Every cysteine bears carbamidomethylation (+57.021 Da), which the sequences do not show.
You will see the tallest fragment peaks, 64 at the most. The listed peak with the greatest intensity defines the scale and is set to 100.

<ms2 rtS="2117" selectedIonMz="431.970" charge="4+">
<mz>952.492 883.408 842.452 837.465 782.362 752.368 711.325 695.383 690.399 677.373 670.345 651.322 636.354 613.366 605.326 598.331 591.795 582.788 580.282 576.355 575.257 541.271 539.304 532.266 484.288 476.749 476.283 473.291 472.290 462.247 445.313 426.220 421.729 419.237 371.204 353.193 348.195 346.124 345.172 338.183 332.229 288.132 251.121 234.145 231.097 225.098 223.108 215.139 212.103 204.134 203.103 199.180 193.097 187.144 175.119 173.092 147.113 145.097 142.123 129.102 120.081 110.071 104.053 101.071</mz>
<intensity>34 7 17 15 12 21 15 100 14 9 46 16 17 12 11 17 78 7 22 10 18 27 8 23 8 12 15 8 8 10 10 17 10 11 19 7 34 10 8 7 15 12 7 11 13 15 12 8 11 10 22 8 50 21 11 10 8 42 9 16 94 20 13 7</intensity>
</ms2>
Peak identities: y1 +K 147.113, y2 +S 234.145, y3 +H 371.204, y4 +I 484.288, y5 +N 598.331, y6 +P 695.383, y6(2+) 348.195, y7 +F 842.452, y7(2+) 421.729, b2 +TA 173.092, b7 752.368, b8 +M 883.408, y1-18 129.102, y3-18 353.193, y6-18 677.373, a2 145.097, int SHI 338.183, int PNIH 462.247, imm Q 101.071, imm M 104.053, imm H 110.071, imm F 120.081
Best match: TASHINQMFPNIHSK (almost certain, 99%)
Modified residues: none | Formula: C75H117N23O22S | Monoisotopic mass: 1723.8464 Da | Explained intensity: 41% | Cleavages seen: 9 of 14 | Order not shown by the fragments: T1-A2, S3-Q7

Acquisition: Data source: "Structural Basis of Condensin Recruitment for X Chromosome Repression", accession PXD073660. Derived from Caenorhabditis elegans. The study asks how the C. elegans dosage compensation condensin IDC is recruited to the X chromosomes and identifies SDC-3 as an adaptor binding the DPY-27 elbow. Purified recombinant condensin IDC subcomplexes and SDC-3 fragments were cross-linked with BS3 and analysed by cross-linking mass spectrometry to support cryo-EM structural modelling. Sample details: treatment: BS3 cross-linking; dose: 0.5 mM BS3; extract: in-gel trypsin digest of cross-linked bands. Proteins were cut into peptides with trypsin. The peptides were measured on Orbitrap Ascend.